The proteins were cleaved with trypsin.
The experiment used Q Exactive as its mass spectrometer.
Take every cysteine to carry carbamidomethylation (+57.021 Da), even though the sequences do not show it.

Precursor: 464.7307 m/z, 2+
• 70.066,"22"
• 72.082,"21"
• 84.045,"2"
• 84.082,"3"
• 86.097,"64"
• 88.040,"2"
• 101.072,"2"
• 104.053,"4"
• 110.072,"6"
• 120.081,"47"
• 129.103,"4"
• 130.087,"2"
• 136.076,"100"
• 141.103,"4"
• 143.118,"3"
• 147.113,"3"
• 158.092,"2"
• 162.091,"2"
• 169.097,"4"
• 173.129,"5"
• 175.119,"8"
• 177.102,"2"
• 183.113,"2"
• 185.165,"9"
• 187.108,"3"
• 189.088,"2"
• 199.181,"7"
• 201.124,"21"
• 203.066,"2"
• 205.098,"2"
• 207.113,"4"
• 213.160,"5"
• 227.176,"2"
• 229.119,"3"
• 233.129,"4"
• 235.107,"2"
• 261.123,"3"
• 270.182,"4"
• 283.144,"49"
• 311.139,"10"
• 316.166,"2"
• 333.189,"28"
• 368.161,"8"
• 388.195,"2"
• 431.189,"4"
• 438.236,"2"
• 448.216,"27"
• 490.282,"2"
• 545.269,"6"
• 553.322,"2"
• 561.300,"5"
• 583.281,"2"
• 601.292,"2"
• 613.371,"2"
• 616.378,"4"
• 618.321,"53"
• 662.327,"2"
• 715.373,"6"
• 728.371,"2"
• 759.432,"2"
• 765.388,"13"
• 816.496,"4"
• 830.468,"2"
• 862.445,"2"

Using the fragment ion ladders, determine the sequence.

For precursor m/z 464.7307 and charge 2+: neutral mass 927.447 Da.

y series read C-terminus first; origin at water plus a proton (19.018):
y1 175.119: +156.101 = R
y3 333.189: +158.070 = maybe A + S, or G + T; order not shown
y4 448.216: +115.027 = D
y5 561.300: +113.084 = L/I
y6 618.321: +57.021 = G
y7 765.388: +147.067 = F
Difference between MH+ and the last y ion: 163.07 = Y

Reading from the N-terminal end, the b series starts at a proton (1.007):
b2 311.139: +310.132 = maybe F + Y; order not shown
b3 368.161: +57.022 = G

The steps fix YFGLD<158.070>R, where a mass stands for residues that they leave open. Mass does not tell L from I, so L stands for either.

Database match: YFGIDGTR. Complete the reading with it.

GT accounts for the 158.070 gap (calc. 158.069).
Its calculated mass is 927.445 Da, and the precursor gives 927.447.

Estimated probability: 99%
Peak assignments:
immonium L/I: 86.097
immonium D: 88.040
immonium F: 120.081
immonium Y: 136.076
y1-NH3: 158.092
y1: 175.119
int. FG-CO: 177.102
int. ID-CO: 201.124
int. FG: 205.098
int. ID: 229.119
a2: 283.144
b2: 311.139
y3: 333.189
b3: 368.161
y4-NH3: 431.189
y4: 448.216
y5: 561.300
y6-NH3: 601.292
y6: 618.321
y7: 765.388